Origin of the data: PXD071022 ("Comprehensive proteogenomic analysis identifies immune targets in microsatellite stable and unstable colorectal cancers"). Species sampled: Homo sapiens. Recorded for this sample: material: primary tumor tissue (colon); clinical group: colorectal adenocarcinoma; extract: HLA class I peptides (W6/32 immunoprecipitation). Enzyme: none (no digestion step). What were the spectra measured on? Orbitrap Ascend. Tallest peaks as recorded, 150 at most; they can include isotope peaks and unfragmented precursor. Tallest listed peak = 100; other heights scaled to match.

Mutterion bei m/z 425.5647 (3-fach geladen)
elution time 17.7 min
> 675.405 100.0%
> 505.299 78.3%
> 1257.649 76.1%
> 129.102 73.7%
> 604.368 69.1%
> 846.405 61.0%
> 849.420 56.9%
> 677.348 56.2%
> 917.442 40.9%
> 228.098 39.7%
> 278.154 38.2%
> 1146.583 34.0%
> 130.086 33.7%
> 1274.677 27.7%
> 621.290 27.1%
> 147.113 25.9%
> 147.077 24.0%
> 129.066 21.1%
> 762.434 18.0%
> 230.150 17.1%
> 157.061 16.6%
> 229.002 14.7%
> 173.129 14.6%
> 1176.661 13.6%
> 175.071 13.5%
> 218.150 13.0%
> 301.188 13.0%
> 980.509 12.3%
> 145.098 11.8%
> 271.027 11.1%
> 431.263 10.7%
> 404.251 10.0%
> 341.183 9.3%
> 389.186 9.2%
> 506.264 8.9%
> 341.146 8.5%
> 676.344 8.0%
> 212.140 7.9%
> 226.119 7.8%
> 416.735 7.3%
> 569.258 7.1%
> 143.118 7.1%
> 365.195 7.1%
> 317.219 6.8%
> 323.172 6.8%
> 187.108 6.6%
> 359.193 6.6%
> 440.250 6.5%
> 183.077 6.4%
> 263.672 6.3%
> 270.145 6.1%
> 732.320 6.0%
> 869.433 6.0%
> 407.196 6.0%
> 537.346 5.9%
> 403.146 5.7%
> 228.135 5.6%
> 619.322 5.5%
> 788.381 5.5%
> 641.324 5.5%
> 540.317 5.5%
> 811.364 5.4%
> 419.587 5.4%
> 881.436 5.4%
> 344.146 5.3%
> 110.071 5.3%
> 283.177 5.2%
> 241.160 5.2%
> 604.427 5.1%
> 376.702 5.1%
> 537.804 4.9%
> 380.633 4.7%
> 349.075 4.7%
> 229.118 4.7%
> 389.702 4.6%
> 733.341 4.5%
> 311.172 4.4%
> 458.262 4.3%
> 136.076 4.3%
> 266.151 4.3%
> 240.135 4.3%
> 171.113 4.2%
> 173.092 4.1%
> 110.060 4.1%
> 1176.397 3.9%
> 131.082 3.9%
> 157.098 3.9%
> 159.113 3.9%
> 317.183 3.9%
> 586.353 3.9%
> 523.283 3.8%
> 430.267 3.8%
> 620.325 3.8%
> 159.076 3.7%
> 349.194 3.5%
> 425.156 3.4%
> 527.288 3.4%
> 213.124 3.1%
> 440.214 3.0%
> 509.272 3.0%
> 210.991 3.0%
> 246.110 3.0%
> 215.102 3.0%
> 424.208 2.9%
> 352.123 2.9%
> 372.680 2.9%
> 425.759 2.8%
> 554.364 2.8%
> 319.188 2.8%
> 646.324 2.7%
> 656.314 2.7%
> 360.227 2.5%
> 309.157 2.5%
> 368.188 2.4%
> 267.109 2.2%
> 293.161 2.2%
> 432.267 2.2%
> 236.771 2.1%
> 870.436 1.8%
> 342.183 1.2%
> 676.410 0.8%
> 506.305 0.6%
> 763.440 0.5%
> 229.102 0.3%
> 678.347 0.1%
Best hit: KTKAPQDVEMK [99%]
PTMs: none
Molecular formula: C54H95N15O18S
Calculated monoisotopic mass: 1273.6700 Da
Error: +1.8 ppm
Matched intensity: 33%
Cleavages seen: 10 of 10
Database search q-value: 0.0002
From protein: Uncharacterized protein C11orf98 (C11orf98, E9PRG8)
Taxon: Homo sapiens
Neutral mass: 1273.672 Da
Order taken from the database: none
Peak assignments: 129.102 y1-H2O; 130.086 y1-NH3; 147.113 y1; 171.113 b3-NH3++; 212.140 b2-H2O; 213.124 b2-NH3; 230.150 b2; 263.672 b5++; 278.154 y2; 283.177 internal TKA-H2O; 301.188 internal TKA; 319.188 b6-NH3++; 341.146 internal PQD; 344.146 internal DVE; 376.702 b7-NH3++; 389.186 y3-H2O; 407.196 y3; 440.214 internal PQDV; 506.264 y4; 569.258 internal PQDVE; 621.290 y5; 732.320 y6-NH3; 846.405 y7; 917.442 y8; 980.509 b9-NH3; 1146.583 y10; 1274.677 p
Probably mixed in: SSAVTSVAK, 2+, precursor 425.24. Ions: 175.071 b2; 218.150 y2; 246.110 b3; 317.219 y3; 404.251 y4; 505.299 y5; 604.368 y6; 675.405 y7; 762.434 y8